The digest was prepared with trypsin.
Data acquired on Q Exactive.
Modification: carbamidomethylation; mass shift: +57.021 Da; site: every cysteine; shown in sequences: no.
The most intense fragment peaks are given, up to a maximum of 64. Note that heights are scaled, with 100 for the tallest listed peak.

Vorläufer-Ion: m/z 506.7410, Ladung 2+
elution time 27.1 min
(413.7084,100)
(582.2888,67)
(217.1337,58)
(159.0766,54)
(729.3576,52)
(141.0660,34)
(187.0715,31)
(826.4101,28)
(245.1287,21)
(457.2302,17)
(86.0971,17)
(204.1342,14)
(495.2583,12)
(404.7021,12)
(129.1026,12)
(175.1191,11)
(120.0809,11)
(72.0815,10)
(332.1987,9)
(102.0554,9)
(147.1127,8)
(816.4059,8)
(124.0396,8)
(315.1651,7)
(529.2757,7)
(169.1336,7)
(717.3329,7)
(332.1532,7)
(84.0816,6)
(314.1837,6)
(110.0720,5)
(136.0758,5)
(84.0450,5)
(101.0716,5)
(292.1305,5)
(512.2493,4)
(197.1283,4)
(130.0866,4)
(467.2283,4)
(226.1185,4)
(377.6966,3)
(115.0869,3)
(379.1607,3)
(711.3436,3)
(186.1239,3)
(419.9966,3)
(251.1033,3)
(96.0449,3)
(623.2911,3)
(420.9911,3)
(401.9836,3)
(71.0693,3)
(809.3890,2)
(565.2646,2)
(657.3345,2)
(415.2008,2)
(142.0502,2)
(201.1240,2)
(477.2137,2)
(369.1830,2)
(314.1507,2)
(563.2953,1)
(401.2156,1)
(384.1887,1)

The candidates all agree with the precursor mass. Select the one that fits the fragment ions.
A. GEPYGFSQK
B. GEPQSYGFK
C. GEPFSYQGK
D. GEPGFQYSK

The answer is C.

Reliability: secure
Peak assignments: imm. E-H2O (84.0450), imm. K-NH3 (84.0816), imm. Q (101.0716), imm. E (102.0554), imm. F (120.0809), y1-H2O (129.1026), y1-NH3 (130.0866), imm. Y (136.0758), y1 (147.1127), a2 (159.0766), y2-H2O (186.1239), b2 (187.0715), y2 (204.1342), int(PF-CO) (217.1337), int(PF) (245.1287), int(SY) (251.1033), int(YQ) (292.1305), y3-H2O (314.1837), y3-NH3 (315.1651), int(SYQ) (379.1607), y7-H2O²⁺ (404.7021), y7²⁺ (413.7084), y4 (495.2583), y5-NH3 (565.2646), y5 (582.2888), y6-H2O (711.3436), y6 (729.3576), y7-NH3 (809.3890), y7 (826.4101)